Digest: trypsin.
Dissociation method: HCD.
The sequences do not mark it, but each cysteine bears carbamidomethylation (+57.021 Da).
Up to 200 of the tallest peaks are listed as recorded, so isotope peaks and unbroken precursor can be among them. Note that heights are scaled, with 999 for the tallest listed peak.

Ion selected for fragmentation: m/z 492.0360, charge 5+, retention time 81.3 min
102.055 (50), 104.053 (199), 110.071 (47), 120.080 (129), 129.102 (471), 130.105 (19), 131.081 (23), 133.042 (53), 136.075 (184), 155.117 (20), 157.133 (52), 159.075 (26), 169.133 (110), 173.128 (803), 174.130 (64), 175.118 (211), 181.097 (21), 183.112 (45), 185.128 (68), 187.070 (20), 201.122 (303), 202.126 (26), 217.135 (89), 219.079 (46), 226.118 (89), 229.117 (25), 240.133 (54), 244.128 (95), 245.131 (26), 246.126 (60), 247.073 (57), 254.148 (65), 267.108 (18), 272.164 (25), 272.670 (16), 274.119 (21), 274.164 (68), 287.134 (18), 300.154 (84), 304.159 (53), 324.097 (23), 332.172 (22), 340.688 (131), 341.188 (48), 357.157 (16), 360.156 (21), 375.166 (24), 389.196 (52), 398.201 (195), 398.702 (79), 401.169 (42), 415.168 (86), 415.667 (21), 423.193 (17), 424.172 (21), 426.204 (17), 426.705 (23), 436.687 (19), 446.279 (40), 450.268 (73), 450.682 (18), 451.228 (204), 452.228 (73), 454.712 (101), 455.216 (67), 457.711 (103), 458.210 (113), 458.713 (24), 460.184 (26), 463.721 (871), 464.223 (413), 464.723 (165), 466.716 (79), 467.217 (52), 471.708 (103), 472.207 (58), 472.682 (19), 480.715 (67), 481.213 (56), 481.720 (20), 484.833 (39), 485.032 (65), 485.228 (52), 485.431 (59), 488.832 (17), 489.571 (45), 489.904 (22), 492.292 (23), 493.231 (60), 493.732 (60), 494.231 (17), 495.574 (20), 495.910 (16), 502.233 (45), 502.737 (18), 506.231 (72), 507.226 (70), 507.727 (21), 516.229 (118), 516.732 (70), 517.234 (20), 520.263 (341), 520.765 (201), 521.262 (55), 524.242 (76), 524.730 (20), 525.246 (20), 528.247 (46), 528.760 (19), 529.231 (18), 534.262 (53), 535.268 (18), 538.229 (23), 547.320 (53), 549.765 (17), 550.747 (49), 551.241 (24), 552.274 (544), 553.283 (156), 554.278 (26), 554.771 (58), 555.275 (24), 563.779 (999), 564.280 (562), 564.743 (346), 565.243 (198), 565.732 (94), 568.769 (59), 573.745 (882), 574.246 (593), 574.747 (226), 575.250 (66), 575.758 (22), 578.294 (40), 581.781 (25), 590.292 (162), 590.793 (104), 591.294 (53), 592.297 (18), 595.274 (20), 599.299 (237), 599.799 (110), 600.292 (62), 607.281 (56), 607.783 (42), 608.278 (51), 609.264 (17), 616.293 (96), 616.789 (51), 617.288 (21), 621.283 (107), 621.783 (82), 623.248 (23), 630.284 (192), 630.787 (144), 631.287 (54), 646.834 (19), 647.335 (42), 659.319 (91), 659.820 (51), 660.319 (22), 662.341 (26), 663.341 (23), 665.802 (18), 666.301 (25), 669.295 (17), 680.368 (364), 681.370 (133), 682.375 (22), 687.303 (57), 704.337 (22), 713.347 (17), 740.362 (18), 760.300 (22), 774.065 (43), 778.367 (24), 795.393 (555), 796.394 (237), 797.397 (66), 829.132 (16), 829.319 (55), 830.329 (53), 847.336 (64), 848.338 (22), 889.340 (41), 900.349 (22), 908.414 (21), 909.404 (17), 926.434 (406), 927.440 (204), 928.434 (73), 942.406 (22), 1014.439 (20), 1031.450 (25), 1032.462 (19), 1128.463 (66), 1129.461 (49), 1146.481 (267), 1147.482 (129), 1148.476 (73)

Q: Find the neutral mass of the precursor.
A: Subtract 1.00728 from the m/z and multiply the result by 5: 2455.144 Da.

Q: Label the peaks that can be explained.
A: 563.78 (y9^2), 573.75 (b9^2), 463.72 (y7^2), 173.13 (internal-SL-CO), 574.25 (b9^2 isotope), 564.28 (y9^2 isotope), 795.39 (y6), 552.27 (y4), 464.22 (y7^2 isotope), 926.43 (y7), 680.37 (y5), 564.74 (b9-H2O^2), 520.26 (y8^2), 201.12 (internal-SL), 1146.48 (b9), 796.39 (y6 isotope), 599.30 (y10^2), 574.75 (b9^2 2nd isotope), 175.12 (y1), 451.23 (y3), 927.44 (y7 isotope), 520.77 (y8^2 isotope), 104.05 (imm. M), 565.24 (b9-H2O^2 isotope), 398.20 (y6^2), 630.28 (b10^2), 136.08 (imm. Y), 464.72 (y7^2 2nd isotope), 590.29 (y10-H2O^2), 553.28 (y4 isotope), 630.79 (b10^2 isotope), 681.37 (y5 isotope), 340.69 (y5^2), 1147.48 (b9 isotope), 120.08 (imm. F), 516.23 (b8^2), 599.80 (y10^2 isotope), 621.28 (b10-H2O^2), 590.79 (y10-H2O^2 isotope), 471.71 (b7-H2O^2), 454.71 (y7-H2O^2), 244.13 (internal-DK), 226.12 (y3^2), 217.14 (internal-LM-CO), 415.17 (b6-H2O^2), 300.15 (internal-LAD), 621.78 (b10-H2O^2 isotope), 398.70 (y6^2 isotope), 524.24 (b4), 452.23 (y3 isotope), 1148.48 (b9 2nd isotope), 506.23 (b4-H2O), 516.73 (b8^2 isotope), 185.13 (internal-LA), 480.72 (b7^2), 455.22 (y7-H2O^2 isotope), 797.40 (y6 2nd isotope), 575.25 (b9^2 3rd isotope), 1128.46 (b9-H2O), 174.13 (internal-SL-CO isotope), 847.34 (b6), 246.13 (internal-CL-CO), 472.21 (b7-H2O^2 isotope), 554.77 (y9-H2O^2), 687.30 (b5), 247.07 (internal-MD), 481.21 (b7^2 isotope), 521.26 (y8^2 2nd isotope), 829.32 (b6-H2O), 240.13 (b2-H2O), 631.29 (b10^2 2nd isotope), 534.26 (y4-H2O), 591.29 (y10-H2O^2 2nd isotope), 304.16 (y2), 133.04 (imm. C(cam)), 830.33 (b6-H2O isotope), 389.20 (y6-H2O^2), 157.13 (internal-LA-CO), 102.06 (a1), 1129.46 (b9-H2O isotope), 341.19 (y5^2 isotope), 110.07 (imm. H), 219.08 (internal-MD-CO), 183.11 (internal-SL-H2O), 245.13 (internal-LM), 460.18 (internal-CLAD), 202.13 (internal-SL isotope), 159.08 (internal-AS), 666.30 (b11^2 isotope), 229.12 (internal-DL), 1031.45 (b8), 375.17 (internal-MDK), 555.28 (y9-H2O^2 isotope), 778.37 (y6-NH3), 324.10 (internal-YC), 131.08 (internal-AS-CO), 682.38 (y5 2nd isotope), 332.17 (y5-NH3^2), 848.34 (b6 isotope), 942.41 (b7-H2O), 424.17 (b6^2), 415.67 (b6-H2O^2 isotope), 360.16 (internal-LMD), 274.12 (internal-CL), 517.23 (b8^2 2nd isotope), 1014.44 (b8-NH3), 187.07 (internal-AD), 525.25 (b4 isotope), 1032.46 (b8 isotope), 646.83 (y11-H2O^2), 287.13 (y2-NH3), 535.27 (y4-H2O isotope), 665.80 (b11^2), 740.36 (y13-NH3^2), 267.11 (internal-EH), 909.40 (y7-NH3), 713.35 (y12^2), 669.30 (b5-H2O)

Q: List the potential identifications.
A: EKEHYCLADLASLMDKTFER
Confidence in the match: 0.99

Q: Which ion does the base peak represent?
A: m/z 563.779: y9^2, the last 9 residues (SLMDKTFER), charge 2+.

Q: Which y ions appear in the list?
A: y1, y2, y3, y4, y5, y6, y7, y8, y9, y10 and y12.

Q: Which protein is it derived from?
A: Small ribosomal subunit protein mS27 (MRPS27, Q92552), residues 44 to 63.

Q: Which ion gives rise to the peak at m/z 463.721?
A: The peak at m/z 463.721 is the ion y7^2, which here means the last 7 residues (MDKTFER), charge 2+.